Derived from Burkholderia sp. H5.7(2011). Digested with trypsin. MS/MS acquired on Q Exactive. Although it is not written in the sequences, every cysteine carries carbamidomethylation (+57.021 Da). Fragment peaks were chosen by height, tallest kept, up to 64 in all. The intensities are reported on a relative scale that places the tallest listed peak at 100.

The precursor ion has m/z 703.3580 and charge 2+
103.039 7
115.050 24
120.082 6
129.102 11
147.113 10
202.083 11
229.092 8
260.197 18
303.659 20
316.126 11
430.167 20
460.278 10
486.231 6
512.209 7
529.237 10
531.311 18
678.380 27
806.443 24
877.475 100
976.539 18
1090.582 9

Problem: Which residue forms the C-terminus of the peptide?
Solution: That is lysine (K).

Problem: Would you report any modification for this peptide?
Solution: Yes, as follows: carbamylation on the N-terminus.

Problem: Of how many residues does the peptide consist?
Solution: 13 amino acid residues.

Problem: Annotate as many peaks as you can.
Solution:
147.113	y1 +K
260.197	y2 +L
460.278	y4 +AE
531.311	y5 +A
678.380	y6 +F
806.443	y7 +Q
877.475	y8 +A
976.539	y9 +V
1090.582	y10 +N
115.050	b1 +[+43.0058]-A
202.083	b2 +S
316.126	b3 +N
430.167	b4 +N
529.237	b5 +V
129.102	y1-H2O
512.209	b5-NH3
229.092	internal-NN
120.082	imm F

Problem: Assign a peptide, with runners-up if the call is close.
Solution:
- [+43.0058]-ASNNVAQFAAELK 0.85

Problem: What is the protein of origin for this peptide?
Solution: Translation initiation factor IF-2 (infB, A0A0J5XBC1, Burkholderia cepacia), residues 2 to 14; the same sequence is also encoded elsewhere (other genes: 1).